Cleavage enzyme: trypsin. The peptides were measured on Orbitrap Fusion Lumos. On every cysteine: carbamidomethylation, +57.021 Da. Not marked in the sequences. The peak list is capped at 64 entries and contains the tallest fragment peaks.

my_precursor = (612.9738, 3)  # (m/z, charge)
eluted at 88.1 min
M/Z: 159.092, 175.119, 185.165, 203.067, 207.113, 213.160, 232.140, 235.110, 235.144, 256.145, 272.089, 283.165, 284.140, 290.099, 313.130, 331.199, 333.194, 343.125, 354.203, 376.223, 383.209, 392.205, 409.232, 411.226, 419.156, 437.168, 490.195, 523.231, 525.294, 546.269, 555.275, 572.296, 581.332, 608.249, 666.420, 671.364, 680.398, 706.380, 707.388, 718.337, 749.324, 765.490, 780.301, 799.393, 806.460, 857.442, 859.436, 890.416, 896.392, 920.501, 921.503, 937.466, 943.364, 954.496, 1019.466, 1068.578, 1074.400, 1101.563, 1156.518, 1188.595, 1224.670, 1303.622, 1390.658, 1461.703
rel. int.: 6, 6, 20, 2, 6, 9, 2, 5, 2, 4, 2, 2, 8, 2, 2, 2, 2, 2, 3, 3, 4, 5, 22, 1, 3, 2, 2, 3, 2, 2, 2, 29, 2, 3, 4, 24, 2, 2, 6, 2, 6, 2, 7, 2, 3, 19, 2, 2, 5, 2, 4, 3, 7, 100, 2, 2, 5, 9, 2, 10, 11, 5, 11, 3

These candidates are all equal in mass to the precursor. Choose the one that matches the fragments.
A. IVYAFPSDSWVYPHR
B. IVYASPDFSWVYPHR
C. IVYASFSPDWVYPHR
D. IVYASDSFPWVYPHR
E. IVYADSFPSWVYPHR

D, i.e. IVYASDSFPWVYPHR. Tally of matched b and y ions: 9 for A, 11 for B, 10 for C, 13 for D and 10 for E.

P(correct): 0.99
Annotation:
159.092,imm(W)
175.119,y1
185.165,a2
203.067,int. SD
207.113,int. YA-CO
213.160,b2
235.110,int. YA
256.145,int. PW-CO
272.089,int. SDS-H2O
284.140,int. PW
290.099,int. SDS
376.223,b3
383.209,int. PWV
392.205,y3-NH3
409.232,y3
437.168,int. YASD
546.269,int. PWVY
572.296,y4
671.364,y5
718.337,b7-H2O
857.442,y6
937.466,y7-NH3
954.496,y7
1101.563,y8
1188.595,y9
1303.622,y10
1390.658,y11
1461.703,y12
Probably mixed in: IKIPDVVMYGDCDWK [z=3] - y2 333.194, y4 608.249, b6 666.420, b7 765.490, y6 780.301, y7 943.364, y8 1074.400